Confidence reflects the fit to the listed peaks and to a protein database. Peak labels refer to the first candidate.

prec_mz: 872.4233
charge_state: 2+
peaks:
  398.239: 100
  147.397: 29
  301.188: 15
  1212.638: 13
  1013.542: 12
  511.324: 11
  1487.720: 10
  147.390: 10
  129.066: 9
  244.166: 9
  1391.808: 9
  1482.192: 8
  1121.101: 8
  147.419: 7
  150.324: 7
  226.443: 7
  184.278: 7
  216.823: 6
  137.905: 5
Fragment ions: b2 (129.066), y2 (244.166), y3 (301.188), y4 (398.239), y5 (511.324), y9 (1013.542), y11 (1212.638), y14 (1487.720)
Call: GAQGSMAQEEIMLPGPK
Certainty: 0.99
Mods: none
Precursor error: -0.6 ppm
Matched intensity: 64%
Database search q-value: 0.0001
Protein's organism: Trichoplusia ni
Observed mass: 1742.832 Da
Order taken from the database: G1-A2, G4-M6, A7-Q8, E9-M12, P16-K17

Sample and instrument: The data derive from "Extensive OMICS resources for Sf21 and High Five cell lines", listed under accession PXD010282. The study's record names Spodoptera frugiperda and Trichoplusia ni. Recorded for this sample: strain: High Five; material: cells; extract: tryptic peptides, high pH reversed-phase prefractionated; method: MaxQuant Andromeda peak list, HCD FTMS. Proteins were cut into peptides with trypsin. Fragment m/z values are singly charged equivalents where a charge could be assigned, and as recorded otherwise.